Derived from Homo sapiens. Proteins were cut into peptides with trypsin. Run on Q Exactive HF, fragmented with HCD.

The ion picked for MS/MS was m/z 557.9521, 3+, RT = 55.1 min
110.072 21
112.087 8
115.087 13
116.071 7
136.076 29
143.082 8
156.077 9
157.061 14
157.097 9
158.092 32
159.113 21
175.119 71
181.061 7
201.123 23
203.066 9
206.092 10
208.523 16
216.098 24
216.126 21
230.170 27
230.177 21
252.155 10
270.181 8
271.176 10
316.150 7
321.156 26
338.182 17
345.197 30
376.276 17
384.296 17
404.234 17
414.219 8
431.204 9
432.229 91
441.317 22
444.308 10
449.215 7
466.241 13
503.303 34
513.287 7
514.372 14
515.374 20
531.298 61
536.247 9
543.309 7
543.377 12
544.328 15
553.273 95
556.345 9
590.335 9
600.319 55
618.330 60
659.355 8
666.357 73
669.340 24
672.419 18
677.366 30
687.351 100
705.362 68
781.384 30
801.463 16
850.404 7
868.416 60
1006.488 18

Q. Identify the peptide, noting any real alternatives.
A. (tmt)-DSVSSVSDISQYR
Reliability: 0.99
Runners-up: none

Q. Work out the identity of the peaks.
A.
112.087,imm R-NH3
136.076,imm Y
158.092,y1-NH3
175.119,y1
201.123,int(IS)
203.066,int(SD)
216.098,int(SQ)
230.170,whole tag
316.150,int(SDI)
321.156,y2-NH3
338.182,y2
345.197,b1
404.234,a2
414.219,b2-H2O
432.229,b2
449.215,y3-NH3
466.241,y3
503.303,a3
513.287,b3-H2O
531.298,b3
536.247,y4-NH3
553.273,y4
590.335,a4
600.319,b4-H2O
618.330,b4
666.357,y5
677.366,a5
687.351,b5-H2O
705.362,b5
781.384,y6
850.404,y7-H2O
868.416,y7
1006.488,b8

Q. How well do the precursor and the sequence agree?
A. The error is +1.8 ppm relative to the theoretical m/z of 557.9511.

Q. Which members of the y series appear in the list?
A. y1, y2, y3, y4, y5, y6 and y7.

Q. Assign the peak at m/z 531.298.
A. The peak at m/z 531.298 comes from b3, that is, the first 3 residues (DSV), charge 1+.